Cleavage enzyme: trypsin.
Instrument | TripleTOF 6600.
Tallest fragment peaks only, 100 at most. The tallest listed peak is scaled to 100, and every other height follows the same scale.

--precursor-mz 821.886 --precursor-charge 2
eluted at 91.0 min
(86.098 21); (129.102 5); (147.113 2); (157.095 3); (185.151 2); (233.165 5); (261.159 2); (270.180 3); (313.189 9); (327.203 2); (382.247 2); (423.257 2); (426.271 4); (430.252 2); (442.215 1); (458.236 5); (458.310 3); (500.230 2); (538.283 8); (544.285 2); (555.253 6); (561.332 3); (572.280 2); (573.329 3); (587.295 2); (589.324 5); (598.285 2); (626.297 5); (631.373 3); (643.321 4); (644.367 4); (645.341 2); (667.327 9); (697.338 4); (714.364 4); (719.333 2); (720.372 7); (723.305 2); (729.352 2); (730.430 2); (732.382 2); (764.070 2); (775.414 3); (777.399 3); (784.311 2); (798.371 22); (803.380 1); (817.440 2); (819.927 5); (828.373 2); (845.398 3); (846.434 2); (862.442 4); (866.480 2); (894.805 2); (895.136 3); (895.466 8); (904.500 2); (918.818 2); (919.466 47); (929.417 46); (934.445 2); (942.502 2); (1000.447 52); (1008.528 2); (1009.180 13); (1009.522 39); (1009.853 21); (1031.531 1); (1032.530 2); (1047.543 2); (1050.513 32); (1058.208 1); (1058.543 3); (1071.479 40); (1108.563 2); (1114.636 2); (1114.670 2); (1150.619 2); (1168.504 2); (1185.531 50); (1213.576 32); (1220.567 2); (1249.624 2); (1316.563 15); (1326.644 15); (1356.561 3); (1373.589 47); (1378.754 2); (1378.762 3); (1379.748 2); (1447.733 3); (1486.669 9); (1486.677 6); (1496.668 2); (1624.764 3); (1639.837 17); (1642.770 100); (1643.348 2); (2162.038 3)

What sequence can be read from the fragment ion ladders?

Charge 2+ and m/z 821.886 put the neutral mass of the precursor at 1641.757 Da.

y ladder as read from the C-terminus, with water plus a proton (19.018) as the base:
y1 147.113: +128.095 = K
y3 423.257: +276.144 = perhaps L/I + Y (order unknown)
y4 538.283: +115.026 = D
y5 667.327: +129.044 = E
y6 798.371: +131.044 = M
y7 929.417: +131.046 = M
y8 1000.447: +71.030 = A
y9 1071.479: +71.032 = A
y10 1185.531: +114.052 = N
y11 1316.563: +131.032 = M
y12 1373.589: +57.026 = G
y13 1486.677: +113.088 = L/I
Last y ion to MH+: 156.09 = perhaps R, or G + V (order unknown)

b series (read from the N-terminus; start 1.007, a proton):
b? 157.095: +156.088 = perhaps R, or G + V (order unknown)
b? 270.180: +113.085 = L/I
b? 327.203: +57.023 = G
b? 458.236: +131.033 = M
b? 572.280: +114.044 = N
b? 643.321: +71.041 = A
b? 714.364: +71.043 = A
b? 845.398: +131.034 = M
b? 1496.668: +651.270 = a gap of unknown composition
Delta (MH+ - H2O - last b): 128.09 = K

These steps get as far as [gap 156.088]LGMNAAMMED[gap 276.144]K, leaving the gaps open. Each L may be isoleucine.

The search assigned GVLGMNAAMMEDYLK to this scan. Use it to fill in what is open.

Gap 156.088 -> GV (156.090)
Gap 276.144 -> YL (276.147)
The whole peptide comes to 1641.756 Da, against 1641.757 measured.

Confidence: near certain
Fragment annotation: y8 = 1000.45 | y10 = 1185.53 | y12 = 1373.59 | y7 = 929.42 | y9 = 1071.48 | y6 = 798.37 | Imm-L/I = 86.10 | y11 = 1316.56 | y5 = 667.33 | y4 = 538.28 | b6-NH3 = 555.25 | y13 = 1486.68 | b7-NH3 = 626.30 | b5 = 458.24 | a2 = 129.10 | b7 = 643.32 | b8 = 714.36 | b8-NH3 = 697.34 | b2 = 157.10 | y12-NH3 = 1356.56 | b9 = 845.40 | b3 = 270.18 | y1 = 147.11 | y10-NH3 = 1168.50 | y3 = 423.26 | b14 = 1496.67 | b6 = 572.28 | b4 = 327.20 | a6 = 544.29 | b9-NH3 = 828.37